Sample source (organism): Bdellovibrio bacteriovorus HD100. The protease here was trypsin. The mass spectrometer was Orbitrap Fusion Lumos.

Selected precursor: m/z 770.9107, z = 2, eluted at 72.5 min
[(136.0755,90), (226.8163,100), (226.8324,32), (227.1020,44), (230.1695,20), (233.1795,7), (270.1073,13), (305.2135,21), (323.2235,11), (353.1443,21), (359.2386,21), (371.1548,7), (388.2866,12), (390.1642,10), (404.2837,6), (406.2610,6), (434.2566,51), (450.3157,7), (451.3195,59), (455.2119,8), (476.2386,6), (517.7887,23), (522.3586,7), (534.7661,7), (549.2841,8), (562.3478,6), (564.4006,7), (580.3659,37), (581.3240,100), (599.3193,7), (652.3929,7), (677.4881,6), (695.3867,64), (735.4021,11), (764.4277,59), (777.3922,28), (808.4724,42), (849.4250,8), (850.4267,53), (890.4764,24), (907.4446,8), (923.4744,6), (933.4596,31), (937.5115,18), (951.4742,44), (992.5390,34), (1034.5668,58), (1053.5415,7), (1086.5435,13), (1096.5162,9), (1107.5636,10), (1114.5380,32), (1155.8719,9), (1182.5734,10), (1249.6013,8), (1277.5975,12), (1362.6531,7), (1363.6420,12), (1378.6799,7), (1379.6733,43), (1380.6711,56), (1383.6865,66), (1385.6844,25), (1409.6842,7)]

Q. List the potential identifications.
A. (tmtpro)-EDLDLYEAIR
Estimated probability: 99%

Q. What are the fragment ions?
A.
immonium Y: 136.0755
intact tag: 305.2135
y3: 359.2386
a1: 406.2610
b1: 434.2566
b2: 549.2841
y6: 764.4277
b4: 777.3922
b5: 890.4764
y8: 992.5390
b6: 1053.5415
y9: 1107.5636
b7: 1182.5734
Probable second peptide in the scan: (tmtpro)-EFPGDTYYPEIDEK(tmtpro) (3+, m/z 771.06): y1 451.3195, b2 581.3240, y3 695.3867, b4 735.4021, y4 808.4724, b5 850.4267, y5 937.5115, b6 951.4742, y6 1034.5668, b7 1114.5380, b8 1277.5975